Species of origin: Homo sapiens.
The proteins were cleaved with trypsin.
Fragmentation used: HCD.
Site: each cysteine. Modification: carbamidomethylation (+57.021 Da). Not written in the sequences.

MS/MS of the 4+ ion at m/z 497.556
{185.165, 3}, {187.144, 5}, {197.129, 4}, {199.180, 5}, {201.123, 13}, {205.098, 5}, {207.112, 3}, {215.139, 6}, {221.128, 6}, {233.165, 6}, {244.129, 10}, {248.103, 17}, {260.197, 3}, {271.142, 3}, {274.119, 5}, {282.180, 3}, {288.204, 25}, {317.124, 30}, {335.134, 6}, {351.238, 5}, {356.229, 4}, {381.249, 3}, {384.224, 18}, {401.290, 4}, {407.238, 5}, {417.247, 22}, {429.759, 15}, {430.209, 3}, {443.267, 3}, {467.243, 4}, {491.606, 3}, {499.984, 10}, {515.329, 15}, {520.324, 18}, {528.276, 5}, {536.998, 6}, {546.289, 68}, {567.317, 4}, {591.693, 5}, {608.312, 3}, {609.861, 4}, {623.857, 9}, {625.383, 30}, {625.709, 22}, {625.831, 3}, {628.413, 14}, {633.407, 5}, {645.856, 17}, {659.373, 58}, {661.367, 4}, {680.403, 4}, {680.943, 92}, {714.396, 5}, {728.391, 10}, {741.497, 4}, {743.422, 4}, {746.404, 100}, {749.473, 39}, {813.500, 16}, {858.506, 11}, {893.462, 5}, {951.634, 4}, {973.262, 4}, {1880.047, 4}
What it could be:
* ITFQHPGRVPLILNLIR (confidence 0.99)
PTMs: none | Protein match: Mediator of RNA polymerase II transcription subunit 1 (MED1, Q15648) | Organism: Homo sapiens | Order taken from the database: P6-V9, I16-R17
Fragment matches:
{185.165, 3} = unassigned, {187.144, 5} = a2, {197.129, 4} = b2-H2O, {199.180, 5} = unassigned, {201.123, 13} = unassigned, {205.098, 5} = unassigned, {207.112, 3} = unassigned, {215.139, 6} = b2, {221.128, 6} = unassigned, {233.165, 6} = unassigned, {244.129, 10} = unassigned, {248.103, 17} = unassigned, {260.197, 3} = unassigned, {271.142, 3} = unassigned, {274.119, 5} = unassigned, {282.180, 3} = unassigned, {288.204, 25} = y2, {317.124, 30} = unassigned, {335.134, 6} = unassigned, {351.238, 5} = unassigned, {356.229, 4} = unassigned, {381.249, 3} = unassigned, {384.224, 18} = unassigned, {401.290, 4} = y3, {407.238, 5} = unassigned, {417.247, 22} = unassigned, {429.759, 15} = unassigned, {430.209, 3} = unassigned, {443.267, 3} = unassigned, {467.243, 4} = unassigned, {491.606, 3} = unassigned, {499.984, 10} = y13^3+, {515.329, 15} = y4, {520.324, 18} = unassigned, {528.276, 5} = unassigned, {536.998, 6} = unassigned, {546.289, 68} = unassigned, {567.317, 4} = b10^2+, {591.693, 5} = y15^3+, {608.312, 3} = unassigned, {609.861, 4} = unassigned, {623.857, 9} = b11^2+, {625.383, 30} = y16^3+, {625.709, 22} = unassigned, {625.831, 3} = unassigned, {628.413, 14} = y5, {633.407, 5} = unassigned, {645.856, 17} = unassigned, {659.373, 58} = unassigned, {661.367, 4} = unassigned, {680.403, 4} = b12^2+, {680.943, 92} = y12^2+, {714.396, 5} = unassigned, {728.391, 10} = unassigned, {741.497, 4} = y6, {743.422, 4} = unassigned, {746.404, 100} = unassigned, {749.473, 39} = y13^2+, {813.500, 16} = y14^2+, {858.506, 11} = unassigned, {893.462, 5} = unassigned, {951.634, 4} = y8, {973.262, 4} = unassigned, {1880.047, 4} = unassigned